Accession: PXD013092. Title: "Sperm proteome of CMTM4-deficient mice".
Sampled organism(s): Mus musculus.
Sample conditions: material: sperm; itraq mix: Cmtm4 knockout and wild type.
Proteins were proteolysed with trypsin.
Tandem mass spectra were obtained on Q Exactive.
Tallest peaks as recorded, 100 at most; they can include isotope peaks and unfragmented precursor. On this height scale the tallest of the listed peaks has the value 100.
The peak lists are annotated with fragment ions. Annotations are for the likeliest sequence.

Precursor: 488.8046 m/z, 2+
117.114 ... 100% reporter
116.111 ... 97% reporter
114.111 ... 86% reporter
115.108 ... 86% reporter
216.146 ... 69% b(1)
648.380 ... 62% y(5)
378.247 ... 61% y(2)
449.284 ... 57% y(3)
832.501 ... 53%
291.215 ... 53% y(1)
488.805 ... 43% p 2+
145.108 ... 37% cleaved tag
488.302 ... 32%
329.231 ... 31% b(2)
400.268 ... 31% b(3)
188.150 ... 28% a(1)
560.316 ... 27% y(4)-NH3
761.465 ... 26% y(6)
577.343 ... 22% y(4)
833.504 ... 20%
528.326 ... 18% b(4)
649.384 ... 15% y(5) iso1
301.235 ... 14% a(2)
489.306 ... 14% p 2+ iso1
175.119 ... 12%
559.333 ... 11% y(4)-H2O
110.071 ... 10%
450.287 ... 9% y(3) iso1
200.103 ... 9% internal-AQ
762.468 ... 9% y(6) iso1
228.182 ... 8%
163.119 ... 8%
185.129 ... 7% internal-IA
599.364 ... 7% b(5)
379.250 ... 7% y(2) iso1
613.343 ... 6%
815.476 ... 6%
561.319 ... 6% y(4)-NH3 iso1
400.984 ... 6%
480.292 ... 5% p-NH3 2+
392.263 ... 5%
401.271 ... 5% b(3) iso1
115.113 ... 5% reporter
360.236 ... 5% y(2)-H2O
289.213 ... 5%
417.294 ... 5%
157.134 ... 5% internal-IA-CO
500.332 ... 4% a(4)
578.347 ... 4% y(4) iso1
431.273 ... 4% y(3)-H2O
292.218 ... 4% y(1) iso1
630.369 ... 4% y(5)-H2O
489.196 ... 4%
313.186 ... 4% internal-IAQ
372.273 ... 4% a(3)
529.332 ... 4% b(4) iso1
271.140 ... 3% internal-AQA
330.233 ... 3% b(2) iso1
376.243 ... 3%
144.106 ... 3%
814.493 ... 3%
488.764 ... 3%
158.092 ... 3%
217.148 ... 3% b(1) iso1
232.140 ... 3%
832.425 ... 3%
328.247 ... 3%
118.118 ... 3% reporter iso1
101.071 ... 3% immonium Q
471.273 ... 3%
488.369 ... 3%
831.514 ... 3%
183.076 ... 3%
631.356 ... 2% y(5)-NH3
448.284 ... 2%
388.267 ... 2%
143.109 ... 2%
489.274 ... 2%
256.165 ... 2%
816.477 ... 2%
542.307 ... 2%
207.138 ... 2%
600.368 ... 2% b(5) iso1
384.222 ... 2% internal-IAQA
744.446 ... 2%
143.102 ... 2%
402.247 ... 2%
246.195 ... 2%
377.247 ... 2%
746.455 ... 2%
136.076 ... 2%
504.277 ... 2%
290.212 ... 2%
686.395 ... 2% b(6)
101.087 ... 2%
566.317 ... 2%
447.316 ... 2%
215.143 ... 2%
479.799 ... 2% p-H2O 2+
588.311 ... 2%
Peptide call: (+144.10)-AIAQASK(+144.10)
Conf.: 99%
Modified residues: an iTRAQ 4-plex tag on the N-terminus and an iTRAQ 4-plex tag on K7 | Calculated monoisotopic mass: 975.5957 Da | Error: -1.0 ppm | Share of listed intensity explained: 81% | Cleavages seen: 6 of 6 | Source protein: NADH dehydrogenase [ubiquinone] 1 alpha subcomplex subunit 9, mitochondrial (Ndufa9, Q9DC69) | Location: 151-157 | Observed mass: 975.595 Da | Residues the ladder does not order: none